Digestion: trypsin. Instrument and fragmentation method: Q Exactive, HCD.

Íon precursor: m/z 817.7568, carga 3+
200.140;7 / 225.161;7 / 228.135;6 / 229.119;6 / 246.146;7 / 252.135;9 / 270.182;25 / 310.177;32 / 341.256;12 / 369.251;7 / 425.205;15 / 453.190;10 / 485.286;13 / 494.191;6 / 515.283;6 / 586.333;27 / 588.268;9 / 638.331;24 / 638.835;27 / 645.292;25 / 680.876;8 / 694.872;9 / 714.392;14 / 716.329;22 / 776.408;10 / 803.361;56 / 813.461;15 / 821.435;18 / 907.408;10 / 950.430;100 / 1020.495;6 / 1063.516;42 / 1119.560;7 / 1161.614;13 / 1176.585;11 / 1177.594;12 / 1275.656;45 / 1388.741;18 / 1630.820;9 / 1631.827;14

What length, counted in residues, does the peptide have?
Number of residues: 22.

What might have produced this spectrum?
* VGLVEWHPTAANILFSAGYDYK, 99%

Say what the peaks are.
int NI-CO at 200.140; int NI at 228.135; int VE at 229.119; b3 at 270.182; y2 at 310.177; a4 at 341.256; b4 at 369.251; y3 at 425.205; int EWH at 453.190; y4 at 588.268; b12^2 at 638.331; b12^2 iso1 at 638.835; y5 at 645.292; b13^2 at 694.872; y6 at 716.329; y7 at 803.361; b7 at 821.435; y8 at 950.430; y9 at 1063.516; b11 at 1161.614; b12 at 1275.656; b13 at 1388.741; y15 at 1630.820; y15 iso1 at 1631.827

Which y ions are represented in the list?
y2, y3, y4, y5, y6, y7, y8, y9 and y15.

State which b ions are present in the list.
b3, b4, b7, b11, b12 and b13.